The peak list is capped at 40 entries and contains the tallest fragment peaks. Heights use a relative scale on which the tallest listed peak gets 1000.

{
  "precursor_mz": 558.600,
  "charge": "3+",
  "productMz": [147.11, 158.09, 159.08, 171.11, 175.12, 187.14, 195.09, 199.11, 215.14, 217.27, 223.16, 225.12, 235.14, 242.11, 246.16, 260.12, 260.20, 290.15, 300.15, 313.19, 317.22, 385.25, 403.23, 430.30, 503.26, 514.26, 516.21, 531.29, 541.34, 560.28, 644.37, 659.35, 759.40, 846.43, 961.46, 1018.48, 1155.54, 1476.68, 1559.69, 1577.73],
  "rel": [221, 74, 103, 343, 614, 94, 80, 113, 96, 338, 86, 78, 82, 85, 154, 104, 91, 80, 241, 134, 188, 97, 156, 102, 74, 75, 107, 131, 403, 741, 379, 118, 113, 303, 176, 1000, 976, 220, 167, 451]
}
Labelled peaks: 158.09: y1-NH3 | 175.12: y1 | 242.11: b3-H2O | 260.12: b3 | 961.46: y10 | 1018.48: y11 | 1155.54: y13-NH3
Peptide call: ATSGANGPGSATASASNPR (prob. 0.55)

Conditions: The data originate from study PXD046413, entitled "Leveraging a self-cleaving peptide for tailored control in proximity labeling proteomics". The sample is from Homo sapiens. Recorded for this sample: material: cells; extract: streptavidin pull-down of biotinylated proteins. Enzymatic digestion was performed using trypsin. The measurements were made on Q Exactive HF. Peaks come from MaxQuant's processed lists, in which most multiply charged fragments are given as 1+.